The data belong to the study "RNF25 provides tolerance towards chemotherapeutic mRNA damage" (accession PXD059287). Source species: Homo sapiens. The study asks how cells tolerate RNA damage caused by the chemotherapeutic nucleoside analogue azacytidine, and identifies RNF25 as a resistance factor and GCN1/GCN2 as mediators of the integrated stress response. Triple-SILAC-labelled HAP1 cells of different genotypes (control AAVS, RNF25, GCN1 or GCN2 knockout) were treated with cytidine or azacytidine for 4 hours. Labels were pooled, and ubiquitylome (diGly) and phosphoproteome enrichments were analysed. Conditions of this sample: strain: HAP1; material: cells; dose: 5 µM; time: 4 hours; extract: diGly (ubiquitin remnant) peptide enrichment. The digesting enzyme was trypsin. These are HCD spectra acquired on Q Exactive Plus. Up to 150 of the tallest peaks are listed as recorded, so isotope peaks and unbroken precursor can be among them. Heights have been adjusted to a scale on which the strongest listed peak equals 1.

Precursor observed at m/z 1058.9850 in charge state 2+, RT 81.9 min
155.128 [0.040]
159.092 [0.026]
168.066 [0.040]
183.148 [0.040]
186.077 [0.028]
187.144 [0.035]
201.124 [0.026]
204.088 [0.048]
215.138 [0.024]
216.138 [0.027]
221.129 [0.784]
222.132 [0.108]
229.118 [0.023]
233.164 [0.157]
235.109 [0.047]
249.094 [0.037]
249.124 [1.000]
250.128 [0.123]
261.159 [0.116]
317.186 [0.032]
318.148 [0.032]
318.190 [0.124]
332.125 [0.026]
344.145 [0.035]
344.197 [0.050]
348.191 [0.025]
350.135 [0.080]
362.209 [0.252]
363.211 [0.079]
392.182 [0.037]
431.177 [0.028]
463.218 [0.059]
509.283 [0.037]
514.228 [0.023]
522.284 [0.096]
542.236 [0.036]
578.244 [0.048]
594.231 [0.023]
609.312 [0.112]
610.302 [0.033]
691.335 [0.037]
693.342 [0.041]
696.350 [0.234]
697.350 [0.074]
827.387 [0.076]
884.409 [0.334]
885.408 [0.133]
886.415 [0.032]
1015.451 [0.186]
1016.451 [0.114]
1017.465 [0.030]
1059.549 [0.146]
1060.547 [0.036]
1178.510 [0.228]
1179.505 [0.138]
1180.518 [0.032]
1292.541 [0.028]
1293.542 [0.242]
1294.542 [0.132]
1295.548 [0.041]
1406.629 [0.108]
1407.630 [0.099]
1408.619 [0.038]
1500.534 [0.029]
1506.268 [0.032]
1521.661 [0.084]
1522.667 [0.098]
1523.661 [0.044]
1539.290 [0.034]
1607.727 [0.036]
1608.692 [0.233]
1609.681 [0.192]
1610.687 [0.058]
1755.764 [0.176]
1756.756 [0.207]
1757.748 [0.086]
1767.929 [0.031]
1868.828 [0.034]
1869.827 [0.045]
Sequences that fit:
  TFIFSDLDYMGMSSGFYK[Label:13C(6)15N(2)]	confident, 99%
Modifications: a heavy SILAC label on K18; Chemical formula: C92[13C]6H137N17[15N]2O29S2; Theoretical neutral mass: 2115.9413 Da; Error: +6.7 ppm; Explained intensity: 84%; Bond coverage: 15 of 17; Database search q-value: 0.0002; Protein: Tryptophan--tRNA ligase, cytoplasmic (WARS1, P23381); Taxon: Homo sapiens; Order taken from the database: T1-F2, G15-F16
Ions assigned: 155.128 y1; 318.190 y2; 522.284 y4; 609.312 y5; 696.350 y6; 827.387 y7; 884.409 y8; 1015.451 y9; 1178.510 y10; 1293.542 y11; 1406.629 y12; 1521.661 y13; 1608.692 y14; 1755.764 y15; 1868.828 y16; 249.124 b2; 362.209 b3; 509.283 b4; 344.197 b3-H2O; 221.129 a2; 201.124 int(DL-CO); 229.118 int(DL); 233.164 int(FI-CO); 235.109 int(FS); 261.159 int(FI); 332.125 int(FSD-H2O); 344.145 int(DLD); 348.191 int(IFS); 350.135 int(FSD); 392.182 int(LDY); 431.177 int(SDLD); 463.218 int(IFSD); 222.132 a2 13C; 250.128 b2 13C; 363.211 b3 13C; 697.350 y6 13C; 885.408 y8 13C; 886.415 y8 13C2; 1016.451 y9 13C; 1179.505 y10 13C; 1180.518 y10 13C2; 1294.542 y11 13C; 1295.548 y11 13C2; 1407.630 y12 13C; 1522.667 y13 13C; 1523.661 y13 13C2; 1756.756 y15 13C; 1757.748 y15 13C2; 1869.827 y16 13C